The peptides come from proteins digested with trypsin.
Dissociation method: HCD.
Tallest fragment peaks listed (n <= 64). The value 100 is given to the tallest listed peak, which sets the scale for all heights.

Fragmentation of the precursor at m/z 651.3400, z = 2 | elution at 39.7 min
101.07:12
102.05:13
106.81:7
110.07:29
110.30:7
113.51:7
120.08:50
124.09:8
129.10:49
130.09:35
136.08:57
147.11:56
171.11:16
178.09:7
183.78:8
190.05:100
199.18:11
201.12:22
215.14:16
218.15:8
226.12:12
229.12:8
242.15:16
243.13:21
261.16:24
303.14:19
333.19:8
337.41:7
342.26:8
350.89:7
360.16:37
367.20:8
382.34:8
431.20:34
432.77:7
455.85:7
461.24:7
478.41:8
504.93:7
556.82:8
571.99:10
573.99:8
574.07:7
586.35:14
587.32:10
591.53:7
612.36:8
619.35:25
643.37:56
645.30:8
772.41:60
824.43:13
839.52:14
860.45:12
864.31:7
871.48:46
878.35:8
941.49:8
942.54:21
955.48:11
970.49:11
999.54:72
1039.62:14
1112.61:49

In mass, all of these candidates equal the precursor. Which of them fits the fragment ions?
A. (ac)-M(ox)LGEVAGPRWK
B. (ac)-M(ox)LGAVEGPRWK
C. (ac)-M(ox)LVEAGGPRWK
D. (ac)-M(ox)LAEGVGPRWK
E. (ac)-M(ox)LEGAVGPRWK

B
Matched ions (b and y): 10 for A, 13 for B, 9 for C, 9 for D and 9 for E.

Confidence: high, 99%
Fragment matches: {"y1": 147.11, "y2": 333.19, "y4": 586.35, "y5": 643.37, "y6": 772.41, "y7": 871.48, "y9": 999.54, "y10": 1112.61, "y10^2": 556.82, "b1": 190.05, "b2": 303.14, "b3": 360.16, "b4": 431.20, "y1-H2O": 129.10, "y1-NH3": 130.09, "b4-CH4SO": 367.20, "int. LG": 171.11, "int. VE-CO": 201.12, "int. VE": 229.12, "int. LGA": 242.15, "Imm-E": 102.05}